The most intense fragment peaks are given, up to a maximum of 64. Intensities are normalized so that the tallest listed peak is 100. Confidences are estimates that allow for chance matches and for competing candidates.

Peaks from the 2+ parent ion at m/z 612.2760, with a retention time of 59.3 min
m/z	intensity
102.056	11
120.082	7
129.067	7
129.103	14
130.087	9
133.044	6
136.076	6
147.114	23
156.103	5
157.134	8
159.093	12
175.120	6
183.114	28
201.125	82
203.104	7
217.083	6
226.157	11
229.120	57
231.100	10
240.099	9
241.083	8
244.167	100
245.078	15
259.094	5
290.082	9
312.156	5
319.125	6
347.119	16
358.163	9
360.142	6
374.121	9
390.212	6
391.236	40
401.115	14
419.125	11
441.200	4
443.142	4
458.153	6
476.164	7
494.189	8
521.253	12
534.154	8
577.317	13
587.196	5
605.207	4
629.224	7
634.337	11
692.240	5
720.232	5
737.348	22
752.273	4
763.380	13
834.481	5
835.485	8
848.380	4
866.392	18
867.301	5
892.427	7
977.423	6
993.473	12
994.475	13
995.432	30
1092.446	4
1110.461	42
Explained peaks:
mz,ion
102.056,immonium E
120.082,immonium F
129.103,y1-H2O+
130.087,y1-NH3+
133.044,immonium C(cam)
147.114,y1+
159.093,immonium W
201.125,a2+
217.083,int(DE-CO)
226.157,y2-H2O+
229.120,b2+
231.100,int(EE-CO)
241.083,int(EE-H2O)
244.167,y2+
245.078,int(DE)
259.094,int(EE)
290.082,int(EC(+57.02))
319.125,int(C(+57.02)W-CO)
347.119,int(C(+57.02)W)
358.163,b3+
374.121,int(DEE)
391.236,y3+
401.115,int(EEC(+57.02)-H2O)
419.125,int(EEC(+57.02))
458.153,int(EC(+57.02)W-H2O)
476.164,int(EC(+57.02)W)
494.189,int(C(+57.02)WF)
534.154,int(DEEC(+57.02))
577.317,y4+
605.207,int(EEC(+57.02)W)
629.224,b5-H2O+
737.348,y5+
848.380,y6-H2O+
866.392,y6+
977.423,y7-H2O+
995.432,y7+
1092.446,y8-H2O+
1110.461,y8+
Hits:
1. LDEEC(+57.02)WFPK (99%)
Precursor mass error: +3.7 ppm
Intensity explained: 76%
Bond coverage: 8 of 8

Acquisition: Species of origin: Homo sapiens. Sample conditions: material: kidney tissue; method: LC-MS/MS, Q Exactive HF. How were the ions fragmented? By HCD.